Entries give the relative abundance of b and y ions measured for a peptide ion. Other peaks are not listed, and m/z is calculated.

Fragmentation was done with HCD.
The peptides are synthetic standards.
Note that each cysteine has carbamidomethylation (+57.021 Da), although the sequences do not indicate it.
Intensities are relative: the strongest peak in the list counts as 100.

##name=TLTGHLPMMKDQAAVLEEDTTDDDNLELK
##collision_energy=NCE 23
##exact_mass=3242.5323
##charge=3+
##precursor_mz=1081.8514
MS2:
1. 147.113 → 14 y1
2. 215.139 → 11 b2
3. 260.197 → 13 y2
4. 510.267 → 22 b5
5. 616.366 → 20 y5
6. 623.351 → 91 b6
7. 677.336 → 18 b12 2+
8. 712.855 → 18 b13 2+
9. 731.393 → 20 y6
10. 748.373 → 39 b14 2+
11. 797.908 → 100 b15 2+
12. 846.420 → 13 y7
13. 851.444 → 31 b8
14. 854.450 → 73 b16 2+
15. 918.971 → 41 b17 2+
16. 961.447 → 40 y8
17. 982.485 → 38 b9
18. 983.492 → 46 b18 2+
19. 1041.006 → 46 b19 2+
20. 1062.495 → 38 y9
21. 1091.530 → 20 b20 2+
22. 1142.053 → 13 b21 2+
23. 1163.543 → 42 y10
24. 1278.570 → 51 y11
25. 1311.101 → 77 y23 2+
26. 1367.644 → 16 y24 2+
27. 1371.615 → 13 b25 2+
28. 1407.612 → 60 y12
29. 1424.703 → 14 b13
30. 1492.679 → 15 b27 2+
31. 1495.740 → 15 b14
32. 1536.655 → 70 y13
33. 1649.739 → 69 y14
34. 1748.807 → 18 y15

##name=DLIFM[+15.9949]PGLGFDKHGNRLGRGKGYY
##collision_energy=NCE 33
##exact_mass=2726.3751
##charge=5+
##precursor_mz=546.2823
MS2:
1. 182.081 → 14 y1
2. 229.118 → 51 b2
3. 342.202 → 15 b3
4. 345.145 → 1 y2
5. 414.223 → 1 y11 3+
6. 457.248 → 1 y8 2+
7. 459.909 → 8 y12 3+
8. 489.271 → 4 b4
9. 502.608 → 10 y13 3+
10. 530.261 → 1 y4
11. 535.299 → 1 y9 2+
12. 540.950 → 3 y14 3+
13. 587.282 → 6 y5
14. 589.973 → 4 y15 3+
15. 592.320 → 1 y10 2+
16. 608.980 → 20 y16 3+
17. 620.831 → 8 y11 2+
18. 636.306 → 2 b5
19. 646.675 → 13 y17 3+
20. 665.682 → 19 y18 3+
21. 689.360 → 16 y12 2+
22. 698.033 → 100 y19 3+
23. 714.374 → 1 b19 3+
24. 747.044 → 5 y20 3+
25. 753.408 → 13 y13 2+
26. 790.380 → 1 b7
27. 796.067 → 1 y21 3+
28. 800.405 → 1 y7
29. 810.921 → 6 y14 2+
30. 884.456 → 4 y15 2+
31. 912.966 → 17 y16 2+
32. 913.489 → 18 y8
33. 969.508 → 5 y17 2+
34. 998.019 → 14 y18 2+
35. 1046.545 → 7 y19 2+

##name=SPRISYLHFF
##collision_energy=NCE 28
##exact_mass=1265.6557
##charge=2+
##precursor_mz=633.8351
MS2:
1. 166.086 → 2 y1
2. 185.092 → 1 b2
3. 313.155 → 20 y2
4. 341.193 → 1 b3
5. 352.690 → 1 b6 2+
6. 407.200 → 1 y6 2+
7. 409.232 → 2 b7 2+
8. 450.214 → 13 y3
9. 454.277 → 1 b4
10. 477.761 → 100 b8 2+
11. 541.309 → 1 b5
12. 541.793 → 1 y8 2+
13. 551.296 → 32 b9 2+
14. 563.298 → 2 y4
15. 590.319 → 1 y9 2+
16. 704.373 → 9 b6
17. 726.361 → 1 y5
18. 813.393 → 1 y6
19. 817.457 → 71 b7
20. 954.516 → 17 b8

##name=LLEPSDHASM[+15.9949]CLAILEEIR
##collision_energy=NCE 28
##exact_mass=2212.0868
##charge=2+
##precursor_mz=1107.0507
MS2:
1. 175.119 → 36 y1
2. 227.175 → 36 b2
3. 288.203 → 52 y2
4. 356.218 → 10 b3
5. 417.246 → 15 y3
6. 546.288 → 35 y4
7. 659.372 → 52 y5
8. 772.456 → 20 y6
9. 779.889 → 12 y13 2+
10. 792.389 → 18 b7
11. 843.493 → 16 y7
12. 863.426 → 56 b8
13. 929.445 → 100 y16 2+
14. 1350.676 → 12 y11

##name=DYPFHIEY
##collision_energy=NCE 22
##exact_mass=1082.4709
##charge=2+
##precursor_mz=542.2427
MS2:
1. 182.081 → 14 y1
2. 279.098 → 26 b2
3. 311.124 → 1 y2
4. 376.150 → 1 b3
5. 403.198 → 77 y6 2+
6. 451.706 → 1 b7 2+
7. 484.729 → 3 y7 2+
8. 561.267 → 3 y4
9. 660.278 → 1 b5
10. 708.335 → 4 y5
11. 773.362 → 2 b6
12. 805.388 → 100 y6
13. 902.404 → 14 b7